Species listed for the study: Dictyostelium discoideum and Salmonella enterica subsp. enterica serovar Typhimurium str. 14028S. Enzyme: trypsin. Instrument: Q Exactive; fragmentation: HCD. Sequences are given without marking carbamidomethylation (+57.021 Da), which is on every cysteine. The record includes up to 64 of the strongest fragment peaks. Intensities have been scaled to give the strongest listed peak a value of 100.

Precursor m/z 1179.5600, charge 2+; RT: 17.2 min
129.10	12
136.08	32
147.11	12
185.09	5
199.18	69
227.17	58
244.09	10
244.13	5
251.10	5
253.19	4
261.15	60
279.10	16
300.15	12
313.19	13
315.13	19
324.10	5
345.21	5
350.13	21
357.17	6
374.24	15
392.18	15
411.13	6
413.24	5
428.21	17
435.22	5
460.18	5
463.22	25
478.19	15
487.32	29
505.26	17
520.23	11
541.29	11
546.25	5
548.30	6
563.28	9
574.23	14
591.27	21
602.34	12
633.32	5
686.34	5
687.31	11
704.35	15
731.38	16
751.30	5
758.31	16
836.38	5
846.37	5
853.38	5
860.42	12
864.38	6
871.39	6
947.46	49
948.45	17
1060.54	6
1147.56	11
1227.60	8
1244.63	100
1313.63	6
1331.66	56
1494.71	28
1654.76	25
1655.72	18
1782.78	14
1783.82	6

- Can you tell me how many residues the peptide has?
  Residue count: 21.

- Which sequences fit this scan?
  IIYDAGACYSPSISEEDLINK
Conf.: 99%

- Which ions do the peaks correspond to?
  1244.63: y11
199.18: a2
261.15: y2
227.17: b2
1331.66: y12
947.46: y8
136.08: imm. Y
487.32: y4
1494.71: y13
463.22: int IYDA
1654.76: y14
350.13: int YDA
315.13: int DAGA
505.26: b4
279.10: int YD
731.38: y6
704.35: b7
374.24: y3
392.18: int IYD
1782.78: y16
147.11: y1
129.10: y1-H2O
860.42: y7
602.34: y5
1147.56: y10
244.09: int DAG
1227.60: y11-NH3
1060.54: y9
411.13: int CYS
864.38: b8
1313.63: y12-H2O
633.32: b6
686.34: b7-H2O
244.13: y2-NH3
185.09: int SP
324.10: int CY
846.37: b8-H2O
251.10: int YS

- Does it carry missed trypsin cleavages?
  No.

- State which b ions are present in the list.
  b2, b4, b6, b7 and b8.